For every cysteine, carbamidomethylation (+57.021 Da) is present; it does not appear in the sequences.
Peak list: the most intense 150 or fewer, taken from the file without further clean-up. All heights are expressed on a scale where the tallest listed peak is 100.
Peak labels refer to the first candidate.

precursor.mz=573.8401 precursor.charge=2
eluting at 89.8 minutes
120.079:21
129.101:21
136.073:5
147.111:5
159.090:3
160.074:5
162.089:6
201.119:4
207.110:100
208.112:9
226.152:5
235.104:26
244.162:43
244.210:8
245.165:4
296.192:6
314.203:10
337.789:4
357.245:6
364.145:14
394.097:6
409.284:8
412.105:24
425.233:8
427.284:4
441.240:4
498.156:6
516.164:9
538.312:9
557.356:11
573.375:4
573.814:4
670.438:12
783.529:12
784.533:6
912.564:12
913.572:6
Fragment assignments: 147.111 is y1 | 244.162 is y2 | 357.245 is y3 | 557.356 is y5 | 670.438 is y6 | 783.529 is y7 | 912.564 is y8 | 235.104 is b2 | 364.145 is b3 | 129.101 is y1-H2O | 226.152 is y2-H2O | 207.110 is a2 | 201.119 is int(LS) | 296.192 is int(LLS-H2O) | 314.203 is int(LLS) | 427.284 is int(LLSL) | 120.079 is imm(F) | 208.112 is a2 M+1 | 245.165 is y2 M+1 | 784.533 is y7 M+1 | 913.572 is y8 M+1
Sequences that fit:
1. SFELLSLLPK (99%)
PTMs: none
Calculated mass: 1145.6696 Da
Precursor error: -3.5 ppm
Matched intensity: 75%
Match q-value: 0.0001
Measured neutral mass: 1145.666 Da
Residues the ladder does not order: S1-F2, S6-L7

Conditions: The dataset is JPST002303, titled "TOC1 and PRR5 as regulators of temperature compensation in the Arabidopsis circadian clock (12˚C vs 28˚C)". This one is from Arabidopsis thaliana. The study asks how the Arabidopsis circadian clock keeps a period near 24 h across ambient temperatures, focusing on the clock proteins TOC1 and PRR5 and their temperature-dependent degradation by the E3 ligase LKP2. These proteomics runs compare plants at 12 °C and 28 °C. The proteins had been digested by trypsin. MS/MS on Orbitrap Exploris 480, fragmentation by HCD.